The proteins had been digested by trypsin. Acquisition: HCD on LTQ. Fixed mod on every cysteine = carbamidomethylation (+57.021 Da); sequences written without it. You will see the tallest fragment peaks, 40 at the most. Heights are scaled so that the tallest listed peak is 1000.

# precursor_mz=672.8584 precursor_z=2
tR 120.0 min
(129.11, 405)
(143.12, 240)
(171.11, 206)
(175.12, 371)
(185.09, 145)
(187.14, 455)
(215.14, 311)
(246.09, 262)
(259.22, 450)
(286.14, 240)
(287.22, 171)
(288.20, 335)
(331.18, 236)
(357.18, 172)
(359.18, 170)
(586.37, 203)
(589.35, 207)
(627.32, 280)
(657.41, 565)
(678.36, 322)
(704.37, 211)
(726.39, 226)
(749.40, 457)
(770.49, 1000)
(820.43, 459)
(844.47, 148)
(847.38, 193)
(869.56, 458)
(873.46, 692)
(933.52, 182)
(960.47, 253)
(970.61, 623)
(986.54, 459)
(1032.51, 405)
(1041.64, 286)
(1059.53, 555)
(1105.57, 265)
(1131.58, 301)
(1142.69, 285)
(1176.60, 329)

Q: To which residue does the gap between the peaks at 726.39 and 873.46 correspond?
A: The step is 147.07; phenylalanine (F) has residue mass 147.07 and matches it.

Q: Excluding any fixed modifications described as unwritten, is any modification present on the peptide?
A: Negative.

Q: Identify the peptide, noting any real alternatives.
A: GMGLIFVSHDLR [near certain, 99%]

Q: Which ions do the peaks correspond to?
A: {"873.46": "y7", "986.54": "y8", "175.12": "y1", "288.20": "y2", "627.32": "y5", "246.09": "b3", "331.18": "a4", "726.39": "y6", "359.18": "b4"}
Apparently also in the isolation window: AVAGDLAAGGEFLR [z=2] - b2 171.11, y6 678.36, y7 749.40, y8 820.43, y9 933.52, y11 1105.57, y12 1176.60